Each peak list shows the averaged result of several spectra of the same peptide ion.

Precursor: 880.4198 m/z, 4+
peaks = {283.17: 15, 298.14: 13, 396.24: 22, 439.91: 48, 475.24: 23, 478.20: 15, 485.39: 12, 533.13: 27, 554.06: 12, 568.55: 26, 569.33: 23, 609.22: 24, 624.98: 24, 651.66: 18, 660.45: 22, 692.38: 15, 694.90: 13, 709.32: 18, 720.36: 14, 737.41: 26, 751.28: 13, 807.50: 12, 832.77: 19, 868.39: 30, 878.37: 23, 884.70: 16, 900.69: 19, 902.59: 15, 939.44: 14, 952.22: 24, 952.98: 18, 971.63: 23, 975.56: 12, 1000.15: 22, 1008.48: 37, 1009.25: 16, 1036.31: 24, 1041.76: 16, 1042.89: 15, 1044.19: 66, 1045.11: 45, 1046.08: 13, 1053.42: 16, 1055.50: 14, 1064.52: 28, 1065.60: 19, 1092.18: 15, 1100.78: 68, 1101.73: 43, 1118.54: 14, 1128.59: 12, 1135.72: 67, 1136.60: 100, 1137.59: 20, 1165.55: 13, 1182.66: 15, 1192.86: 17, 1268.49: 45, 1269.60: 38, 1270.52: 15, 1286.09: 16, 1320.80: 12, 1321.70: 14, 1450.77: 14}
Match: LPANPQADAADALAIAITHC(+57.02)HVSQNAMQMSESR
Reliability: 0.99
Elemental formula: C145H236N46O50S3
Share of listed intensity explained: 49%
Bond coverage: 17 of 32
Source protein: Crossover junction endodeoxyribonuclease RuvC (ruvC, P0A814)
Position in protein: 132-164
Organism: Escherichia coli
Marked peaks: 478.20: y4, 609.22: y5, 737.41: y6, 868.39: y7, 939.44: y8, 1053.42: y9, 1268.49: y11, 952.22: y16^2, 1044.19: y18^2, 1100.78: y19^2, 1192.86: y21^2, 1286.09: y23^2, 396.24: b4, 692.38: b7, 807.50: b8, 878.37: b9, 439.91: b9^2, 1064.52: b11, 751.28: b22^3, 884.70: b26^3, 720.36: y6-NH3, 1118.54: b12-NH3, 475.24: b5-H2O or b10^2, 1008.48: y17^2 or b20^2, 1135.72: b12 or y20^2, 1065.60: b11 13C, 1269.60: y11 13C

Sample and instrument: Origin (species): Escherichia coli. Fragmentation used: HCD. Fragments were measured at unit resolution, so match them within 0.5 m/z.